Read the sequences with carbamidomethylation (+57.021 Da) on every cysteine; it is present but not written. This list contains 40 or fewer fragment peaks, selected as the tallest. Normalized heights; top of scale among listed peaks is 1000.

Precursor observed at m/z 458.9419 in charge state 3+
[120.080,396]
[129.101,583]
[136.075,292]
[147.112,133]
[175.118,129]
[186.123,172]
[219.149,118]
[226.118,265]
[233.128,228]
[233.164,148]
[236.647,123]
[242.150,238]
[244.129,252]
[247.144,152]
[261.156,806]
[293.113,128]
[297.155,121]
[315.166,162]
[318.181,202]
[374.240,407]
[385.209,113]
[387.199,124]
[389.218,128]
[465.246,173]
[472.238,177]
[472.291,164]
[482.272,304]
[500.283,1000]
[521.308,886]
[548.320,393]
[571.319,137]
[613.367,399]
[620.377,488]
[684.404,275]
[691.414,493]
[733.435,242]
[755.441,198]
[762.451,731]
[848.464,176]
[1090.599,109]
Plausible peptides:
1) GKGGSIIAAVFLNK - 99%
Modified residues: none; Molecular formula: C63H107N17O17; Backbone bonds with an ion: 10 of 13; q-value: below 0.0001; From protein: Leucyl aminopeptidase LAP (LAP, S8GHV2); Species: Toxoplasma gondii
Interpreted peaks: b6 500.283 | y4 521.308 | y2 261.156 | y7 762.451 | y1-H2O 129.101 | y6 691.414 | y5 620.377 | y3 374.240 | b7 613.367 | immonium F 120.080 | b6-H2O 482.272 | b8 684.404 | b3-NH3 226.118 | y2-NH3 244.129 | internal AAV 242.150 | internal AVF 318.181 | b9 755.441 | b2 186.123 | a6 472.291 | internal GGSI 315.166 | internal VF 247.144 | y1 147.112 | internal AAVF 389.218 | b5 387.199 | internal VF-CO 219.149
Likely interfering peptide: DKDLLPYEIINKDGKPYIR, charge 5, m/z 458.85; its peaks: y1 175.118 | b4 472.238 | y4 548.320 | y6 733.435 | y7 848.464 | y9 1090.599

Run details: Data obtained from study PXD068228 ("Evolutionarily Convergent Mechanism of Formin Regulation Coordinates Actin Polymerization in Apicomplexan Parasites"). The biological material was derived from Toxoplasma gondii ME49. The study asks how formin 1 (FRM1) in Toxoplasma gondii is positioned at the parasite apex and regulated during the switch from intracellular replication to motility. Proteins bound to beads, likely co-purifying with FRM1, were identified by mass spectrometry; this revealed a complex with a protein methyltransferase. The protein sample was treated with trypsin for digestion. Spectrometer: Orbitrap Eclipse.